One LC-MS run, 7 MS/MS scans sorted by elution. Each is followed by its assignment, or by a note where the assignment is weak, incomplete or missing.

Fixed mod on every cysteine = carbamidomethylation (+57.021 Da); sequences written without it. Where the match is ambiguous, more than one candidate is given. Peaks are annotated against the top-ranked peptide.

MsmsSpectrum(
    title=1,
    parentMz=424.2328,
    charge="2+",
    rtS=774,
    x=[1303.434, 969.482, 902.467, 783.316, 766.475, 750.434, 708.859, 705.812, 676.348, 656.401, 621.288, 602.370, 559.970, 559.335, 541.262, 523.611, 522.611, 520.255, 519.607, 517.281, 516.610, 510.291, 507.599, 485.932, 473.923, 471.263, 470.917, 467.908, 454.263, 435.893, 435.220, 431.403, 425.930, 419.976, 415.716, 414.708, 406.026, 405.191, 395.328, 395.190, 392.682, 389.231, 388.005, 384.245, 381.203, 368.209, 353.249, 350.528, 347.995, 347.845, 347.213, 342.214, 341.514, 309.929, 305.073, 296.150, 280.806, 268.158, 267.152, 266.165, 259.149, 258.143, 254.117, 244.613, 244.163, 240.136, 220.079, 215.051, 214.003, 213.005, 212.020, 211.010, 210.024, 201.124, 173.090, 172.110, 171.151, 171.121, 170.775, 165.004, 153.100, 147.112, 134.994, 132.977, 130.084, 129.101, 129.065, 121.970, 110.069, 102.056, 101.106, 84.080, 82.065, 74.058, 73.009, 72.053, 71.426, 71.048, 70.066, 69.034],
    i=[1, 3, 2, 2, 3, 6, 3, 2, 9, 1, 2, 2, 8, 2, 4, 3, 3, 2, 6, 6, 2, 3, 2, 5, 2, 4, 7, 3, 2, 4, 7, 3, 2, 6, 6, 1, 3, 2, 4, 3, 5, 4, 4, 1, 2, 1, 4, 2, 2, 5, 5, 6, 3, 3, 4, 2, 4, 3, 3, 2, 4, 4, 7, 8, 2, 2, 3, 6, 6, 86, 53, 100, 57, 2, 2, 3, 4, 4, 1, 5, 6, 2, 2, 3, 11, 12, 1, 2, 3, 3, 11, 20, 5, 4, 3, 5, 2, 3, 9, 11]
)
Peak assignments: nothing assigned
Candidate sequences: unassigned

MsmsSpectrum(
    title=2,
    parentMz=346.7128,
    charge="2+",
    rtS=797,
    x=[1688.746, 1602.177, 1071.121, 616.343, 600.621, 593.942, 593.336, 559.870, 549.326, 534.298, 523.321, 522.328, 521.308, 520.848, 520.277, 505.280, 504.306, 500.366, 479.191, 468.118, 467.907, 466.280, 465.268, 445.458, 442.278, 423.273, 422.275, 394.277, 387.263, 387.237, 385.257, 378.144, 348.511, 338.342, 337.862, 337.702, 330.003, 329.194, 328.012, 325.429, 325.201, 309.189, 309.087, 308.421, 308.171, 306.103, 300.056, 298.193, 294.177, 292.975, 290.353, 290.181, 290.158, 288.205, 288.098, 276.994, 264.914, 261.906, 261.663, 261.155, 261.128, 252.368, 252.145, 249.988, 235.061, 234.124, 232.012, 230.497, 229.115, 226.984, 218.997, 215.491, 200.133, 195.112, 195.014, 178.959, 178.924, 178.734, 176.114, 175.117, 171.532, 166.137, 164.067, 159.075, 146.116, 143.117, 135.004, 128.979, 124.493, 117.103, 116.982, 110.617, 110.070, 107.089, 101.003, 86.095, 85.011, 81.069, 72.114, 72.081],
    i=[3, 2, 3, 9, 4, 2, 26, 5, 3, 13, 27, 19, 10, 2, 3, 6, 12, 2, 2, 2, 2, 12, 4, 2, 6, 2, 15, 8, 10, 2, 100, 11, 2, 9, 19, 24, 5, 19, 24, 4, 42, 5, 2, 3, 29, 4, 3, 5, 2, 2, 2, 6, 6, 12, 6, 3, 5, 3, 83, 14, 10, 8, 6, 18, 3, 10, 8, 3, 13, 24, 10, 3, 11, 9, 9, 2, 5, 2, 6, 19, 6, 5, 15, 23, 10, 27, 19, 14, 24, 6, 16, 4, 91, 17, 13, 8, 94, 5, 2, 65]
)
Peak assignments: nothing assigned
Candidate sequences: unknown

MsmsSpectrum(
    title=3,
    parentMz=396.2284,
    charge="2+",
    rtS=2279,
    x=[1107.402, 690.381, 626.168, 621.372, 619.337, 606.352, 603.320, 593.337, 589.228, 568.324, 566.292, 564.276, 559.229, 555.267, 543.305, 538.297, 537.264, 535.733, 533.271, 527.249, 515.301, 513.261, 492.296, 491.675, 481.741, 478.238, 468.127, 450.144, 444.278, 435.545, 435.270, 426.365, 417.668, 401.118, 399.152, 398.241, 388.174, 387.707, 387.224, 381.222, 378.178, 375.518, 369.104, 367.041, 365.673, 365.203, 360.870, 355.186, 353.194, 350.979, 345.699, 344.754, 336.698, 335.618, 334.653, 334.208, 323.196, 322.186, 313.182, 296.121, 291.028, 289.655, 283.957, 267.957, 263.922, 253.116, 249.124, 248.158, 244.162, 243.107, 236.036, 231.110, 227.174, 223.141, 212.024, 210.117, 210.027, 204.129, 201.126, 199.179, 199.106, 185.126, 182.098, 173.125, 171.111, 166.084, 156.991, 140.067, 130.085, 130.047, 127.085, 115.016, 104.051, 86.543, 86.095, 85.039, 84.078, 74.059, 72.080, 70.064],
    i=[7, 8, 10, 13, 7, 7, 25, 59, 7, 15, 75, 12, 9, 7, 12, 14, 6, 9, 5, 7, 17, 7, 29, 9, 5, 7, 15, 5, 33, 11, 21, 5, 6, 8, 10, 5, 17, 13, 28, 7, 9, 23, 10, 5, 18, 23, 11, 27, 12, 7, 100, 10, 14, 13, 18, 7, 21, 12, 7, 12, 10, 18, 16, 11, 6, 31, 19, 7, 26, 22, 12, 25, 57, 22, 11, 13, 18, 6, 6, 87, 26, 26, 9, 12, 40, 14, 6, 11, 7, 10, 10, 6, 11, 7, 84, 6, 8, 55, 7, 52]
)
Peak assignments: y2 +FR (322.186); y3 +L (435.270); y4 +G (492.296); y5 +T (593.337); y6 +P (690.381); y6++ (345.699); b2 +TP (199.106); y6-H2O++ (336.698); a1 (74.059); a2 (171.111); precursor-H2O++ (387.224); precursor-NH3++ (387.707); imm P (70.064); imm L/I (86.095)
Candidate sequences:
  TPTGLFR - 65%

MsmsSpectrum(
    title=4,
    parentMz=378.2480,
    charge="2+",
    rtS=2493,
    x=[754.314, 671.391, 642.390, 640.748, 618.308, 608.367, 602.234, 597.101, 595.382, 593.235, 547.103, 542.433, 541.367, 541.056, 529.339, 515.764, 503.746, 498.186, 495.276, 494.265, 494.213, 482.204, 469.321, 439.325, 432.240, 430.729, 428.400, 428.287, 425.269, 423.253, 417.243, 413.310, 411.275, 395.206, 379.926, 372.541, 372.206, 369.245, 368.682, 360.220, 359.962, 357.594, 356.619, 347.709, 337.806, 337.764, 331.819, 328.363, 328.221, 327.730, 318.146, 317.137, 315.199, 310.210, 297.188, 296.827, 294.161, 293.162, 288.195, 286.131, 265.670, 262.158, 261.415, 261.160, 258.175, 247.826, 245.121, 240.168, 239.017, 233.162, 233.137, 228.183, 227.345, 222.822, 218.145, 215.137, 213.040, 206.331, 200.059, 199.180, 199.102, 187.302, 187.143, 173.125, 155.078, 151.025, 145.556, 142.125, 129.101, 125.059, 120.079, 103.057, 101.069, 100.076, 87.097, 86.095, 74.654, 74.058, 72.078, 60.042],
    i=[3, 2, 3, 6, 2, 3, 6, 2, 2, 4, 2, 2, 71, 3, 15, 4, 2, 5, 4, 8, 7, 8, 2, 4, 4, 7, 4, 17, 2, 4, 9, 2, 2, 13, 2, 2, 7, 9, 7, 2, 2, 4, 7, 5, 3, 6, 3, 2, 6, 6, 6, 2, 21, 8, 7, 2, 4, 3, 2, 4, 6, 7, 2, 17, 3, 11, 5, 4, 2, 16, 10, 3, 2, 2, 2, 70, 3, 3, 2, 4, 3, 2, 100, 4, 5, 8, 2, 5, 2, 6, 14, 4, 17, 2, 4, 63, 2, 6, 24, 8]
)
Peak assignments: nothing assigned
Candidate sequences: unidentified

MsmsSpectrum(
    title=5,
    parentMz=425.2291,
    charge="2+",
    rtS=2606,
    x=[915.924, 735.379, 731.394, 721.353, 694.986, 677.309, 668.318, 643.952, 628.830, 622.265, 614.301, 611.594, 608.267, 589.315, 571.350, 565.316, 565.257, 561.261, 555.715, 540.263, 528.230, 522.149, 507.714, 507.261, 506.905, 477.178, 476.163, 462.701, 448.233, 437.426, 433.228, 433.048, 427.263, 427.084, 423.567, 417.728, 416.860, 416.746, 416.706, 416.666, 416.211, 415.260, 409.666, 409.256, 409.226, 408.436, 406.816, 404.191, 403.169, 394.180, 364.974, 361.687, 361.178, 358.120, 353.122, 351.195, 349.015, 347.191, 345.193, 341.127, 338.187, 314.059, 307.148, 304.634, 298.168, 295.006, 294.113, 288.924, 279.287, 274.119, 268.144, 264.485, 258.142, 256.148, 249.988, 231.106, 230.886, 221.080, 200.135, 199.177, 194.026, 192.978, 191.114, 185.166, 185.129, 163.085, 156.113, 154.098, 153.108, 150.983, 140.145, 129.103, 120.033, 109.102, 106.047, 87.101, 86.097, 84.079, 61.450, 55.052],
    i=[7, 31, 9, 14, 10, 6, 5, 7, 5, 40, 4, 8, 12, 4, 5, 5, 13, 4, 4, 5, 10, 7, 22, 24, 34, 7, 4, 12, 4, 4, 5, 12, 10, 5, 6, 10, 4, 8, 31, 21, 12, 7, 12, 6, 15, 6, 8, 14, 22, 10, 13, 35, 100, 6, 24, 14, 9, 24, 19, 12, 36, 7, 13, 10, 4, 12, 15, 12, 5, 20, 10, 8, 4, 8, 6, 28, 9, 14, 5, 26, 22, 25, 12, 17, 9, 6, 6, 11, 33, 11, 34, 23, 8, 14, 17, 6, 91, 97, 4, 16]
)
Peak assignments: nothing assigned
Candidate sequences: none found

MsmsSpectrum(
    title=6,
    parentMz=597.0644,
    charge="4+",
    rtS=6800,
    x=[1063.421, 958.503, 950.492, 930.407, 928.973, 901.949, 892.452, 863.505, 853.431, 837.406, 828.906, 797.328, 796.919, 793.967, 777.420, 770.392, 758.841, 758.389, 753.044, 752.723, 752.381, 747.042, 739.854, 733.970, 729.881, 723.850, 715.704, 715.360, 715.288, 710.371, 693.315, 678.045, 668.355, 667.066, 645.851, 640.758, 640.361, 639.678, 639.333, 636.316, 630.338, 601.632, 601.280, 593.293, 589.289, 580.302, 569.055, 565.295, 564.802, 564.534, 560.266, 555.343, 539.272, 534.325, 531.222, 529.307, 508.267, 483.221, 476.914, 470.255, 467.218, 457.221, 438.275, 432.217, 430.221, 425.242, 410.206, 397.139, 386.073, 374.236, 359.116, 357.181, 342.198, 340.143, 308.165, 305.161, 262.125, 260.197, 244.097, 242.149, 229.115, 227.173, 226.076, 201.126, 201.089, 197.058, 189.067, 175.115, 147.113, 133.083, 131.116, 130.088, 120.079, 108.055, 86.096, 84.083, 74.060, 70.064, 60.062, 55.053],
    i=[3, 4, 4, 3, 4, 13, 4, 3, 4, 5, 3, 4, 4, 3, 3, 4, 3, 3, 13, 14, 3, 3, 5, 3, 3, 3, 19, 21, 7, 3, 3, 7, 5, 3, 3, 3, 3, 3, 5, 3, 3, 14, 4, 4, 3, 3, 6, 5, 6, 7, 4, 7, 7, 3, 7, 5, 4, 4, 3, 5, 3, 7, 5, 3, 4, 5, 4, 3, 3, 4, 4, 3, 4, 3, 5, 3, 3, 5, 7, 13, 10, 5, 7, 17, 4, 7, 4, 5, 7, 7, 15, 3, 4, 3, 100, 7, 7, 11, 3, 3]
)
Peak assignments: nothing assigned
Candidate sequences: no peptide assigned

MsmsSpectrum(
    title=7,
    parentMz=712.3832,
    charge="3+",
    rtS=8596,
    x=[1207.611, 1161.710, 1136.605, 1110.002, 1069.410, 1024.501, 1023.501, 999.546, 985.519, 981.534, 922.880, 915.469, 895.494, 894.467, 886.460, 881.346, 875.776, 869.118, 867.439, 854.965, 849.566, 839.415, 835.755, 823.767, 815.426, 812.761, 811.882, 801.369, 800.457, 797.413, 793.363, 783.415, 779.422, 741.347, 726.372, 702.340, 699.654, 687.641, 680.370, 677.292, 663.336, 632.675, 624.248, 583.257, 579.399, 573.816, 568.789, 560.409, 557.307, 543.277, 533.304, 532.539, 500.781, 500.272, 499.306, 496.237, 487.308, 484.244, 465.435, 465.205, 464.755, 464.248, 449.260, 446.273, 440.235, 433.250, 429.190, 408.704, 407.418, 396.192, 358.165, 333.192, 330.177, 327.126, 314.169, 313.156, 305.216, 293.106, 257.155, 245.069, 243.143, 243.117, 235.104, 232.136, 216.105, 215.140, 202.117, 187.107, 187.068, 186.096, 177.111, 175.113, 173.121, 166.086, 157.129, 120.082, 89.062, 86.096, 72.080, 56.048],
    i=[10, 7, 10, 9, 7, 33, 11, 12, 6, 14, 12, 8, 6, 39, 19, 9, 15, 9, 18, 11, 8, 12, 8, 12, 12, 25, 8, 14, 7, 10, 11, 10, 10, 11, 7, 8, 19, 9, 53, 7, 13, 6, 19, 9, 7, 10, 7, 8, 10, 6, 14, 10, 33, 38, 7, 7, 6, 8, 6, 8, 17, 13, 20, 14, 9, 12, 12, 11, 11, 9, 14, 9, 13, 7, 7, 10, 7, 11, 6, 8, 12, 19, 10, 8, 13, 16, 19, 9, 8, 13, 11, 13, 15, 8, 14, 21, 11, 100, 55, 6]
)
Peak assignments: y2 +GR (232.136); y3 +T (333.192); y4 +I (446.273); y5 +S (533.304); y6 +F (680.370); y8 +DV (894.467); y9 +E (1023.501); y10 +I (1136.605); y11 +A (1207.611); b6 (702.340); b7 +L (815.426); b9 +LA (999.546); y6-NH3 (663.336); b3-H2O (327.126); b7-H2O (797.413); b9-H2O (981.534); a2 (202.117); internal AIE (314.169); imm V (72.080); imm L/I (86.096); imm F (120.082)
Candidate sequences:
  QTDLPFLLAIEDVFSITGR - 99%
Modifications: none
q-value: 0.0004
Stretches of unproven order: Q1-F6, D12-V13, G18-R19

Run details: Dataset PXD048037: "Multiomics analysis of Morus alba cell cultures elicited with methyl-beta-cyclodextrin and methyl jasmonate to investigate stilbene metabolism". The specimen is from Morus alba. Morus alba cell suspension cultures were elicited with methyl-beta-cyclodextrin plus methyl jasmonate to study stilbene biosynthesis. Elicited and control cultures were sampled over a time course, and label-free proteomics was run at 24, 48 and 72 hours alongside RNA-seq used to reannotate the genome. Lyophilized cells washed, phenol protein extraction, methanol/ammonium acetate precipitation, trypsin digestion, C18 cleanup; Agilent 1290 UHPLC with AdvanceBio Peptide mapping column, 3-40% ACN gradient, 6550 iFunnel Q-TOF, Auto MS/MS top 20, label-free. Experimental condition: material: suspension culture cells; extract: total protein, phenol extraction, tryptic digest. The proteins were cleaved with trypsin. Mass spectrometer 6550 iFunnel Q-TOF LC/MS, fragmentation CID.